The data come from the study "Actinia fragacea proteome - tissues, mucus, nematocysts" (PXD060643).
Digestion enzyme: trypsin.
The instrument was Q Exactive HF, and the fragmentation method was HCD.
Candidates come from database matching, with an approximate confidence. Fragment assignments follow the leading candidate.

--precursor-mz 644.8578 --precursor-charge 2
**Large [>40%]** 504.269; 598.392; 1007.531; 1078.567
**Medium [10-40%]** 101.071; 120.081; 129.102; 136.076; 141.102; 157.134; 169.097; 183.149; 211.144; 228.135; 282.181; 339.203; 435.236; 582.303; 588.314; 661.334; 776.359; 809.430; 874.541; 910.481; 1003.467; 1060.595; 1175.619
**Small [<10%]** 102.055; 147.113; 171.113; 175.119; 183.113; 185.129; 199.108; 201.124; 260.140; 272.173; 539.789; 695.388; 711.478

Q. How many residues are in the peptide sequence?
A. Number of residues: 11.

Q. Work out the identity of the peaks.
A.
mz,ion
175.12,y1 +R
272.17,y2 +P
435.24,y3 +Y
582.30,y4 +F
695.39,y5 +I
809.43,y6 +N
910.48,y7 +T
1007.53,y8 +P
504.27,y8 2+
1078.57,y9 +A
539.79,y9 2+
1175.62,y10 +P
588.31,y10 2+
211.14,b2 +IP
282.18,b3 +A
183.15,a2
141.10,int. PA-CO
169.10,int. PA
171.11,int. PT-CO
199.11,int. PT
228.14,int. NI
120.08,imm. F
136.08,imm. Y

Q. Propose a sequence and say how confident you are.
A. IPAPTNIFYPR (confidence 0.99)